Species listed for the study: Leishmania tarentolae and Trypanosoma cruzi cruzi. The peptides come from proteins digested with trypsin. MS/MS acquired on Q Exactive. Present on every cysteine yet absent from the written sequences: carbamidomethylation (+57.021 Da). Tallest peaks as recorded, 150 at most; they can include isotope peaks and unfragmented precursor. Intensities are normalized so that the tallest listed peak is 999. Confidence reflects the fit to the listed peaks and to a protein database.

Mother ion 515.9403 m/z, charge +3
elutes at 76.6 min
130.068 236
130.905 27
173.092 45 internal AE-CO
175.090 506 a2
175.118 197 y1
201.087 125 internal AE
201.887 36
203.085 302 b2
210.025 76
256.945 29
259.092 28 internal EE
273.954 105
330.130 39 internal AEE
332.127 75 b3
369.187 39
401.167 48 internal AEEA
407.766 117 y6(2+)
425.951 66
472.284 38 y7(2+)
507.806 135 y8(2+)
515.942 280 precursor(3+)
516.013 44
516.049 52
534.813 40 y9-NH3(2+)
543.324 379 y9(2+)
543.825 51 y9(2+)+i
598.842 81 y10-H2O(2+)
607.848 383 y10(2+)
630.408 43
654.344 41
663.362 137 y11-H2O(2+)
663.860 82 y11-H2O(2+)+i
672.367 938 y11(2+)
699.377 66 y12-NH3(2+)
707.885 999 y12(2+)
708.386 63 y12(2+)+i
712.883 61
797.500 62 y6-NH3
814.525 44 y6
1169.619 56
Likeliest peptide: MAEEAAELEKLRR
Assignment confidence: 99%
PTMs: none; Elemental formula: C64H112N20O22S; Error: +0.6 ppm; Share of listed intensity explained: 85%; Cleavages seen: 8 of 12; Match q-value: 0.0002; Neutral mass: 1544.799 Da; Order not fixed by the main ion series: L8-R12